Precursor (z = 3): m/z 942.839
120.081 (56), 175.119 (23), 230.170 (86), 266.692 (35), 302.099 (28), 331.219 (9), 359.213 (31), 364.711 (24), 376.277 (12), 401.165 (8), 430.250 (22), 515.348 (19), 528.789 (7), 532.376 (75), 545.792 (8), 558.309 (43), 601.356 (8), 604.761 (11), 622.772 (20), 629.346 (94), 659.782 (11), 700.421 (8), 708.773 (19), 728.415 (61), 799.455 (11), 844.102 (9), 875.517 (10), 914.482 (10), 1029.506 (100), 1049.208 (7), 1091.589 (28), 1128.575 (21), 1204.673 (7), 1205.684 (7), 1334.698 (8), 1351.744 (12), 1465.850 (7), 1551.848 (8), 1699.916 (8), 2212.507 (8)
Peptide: (tmt)-FK(tmt)EIS(ph)NAYEILSDDEK(tmt)R selected as M+2
Match confidence: 40%
Lower-ranked matches: (tmt)-FK(tmt)EISNAY(ph)EILSDDEK(tmt)R selected as M+2 (20%); something else (40%)
Localization is not certain.
Peak assignments, taking the likeliest candidate: 120.081 Imm-F, 175.119 y(1), 230.170 intact tag, 266.692 y(2)^2, 515.348 y(2)-NH3, 532.376 y(2), 1091.589 y(7), 1204.673 y(8), 1205.684 y(8) iso1

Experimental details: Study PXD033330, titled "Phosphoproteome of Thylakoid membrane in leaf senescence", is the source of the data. The sample derives from Arabidopsis thaliana. Sample conditions: material: leaf thylakoid membrane; extract: phosphopeptides (Fe3+-NTA IMAC enrichment); fraction: 03. Proteins were proteolysed with trypsin. Acquisition was done on Q Exactive.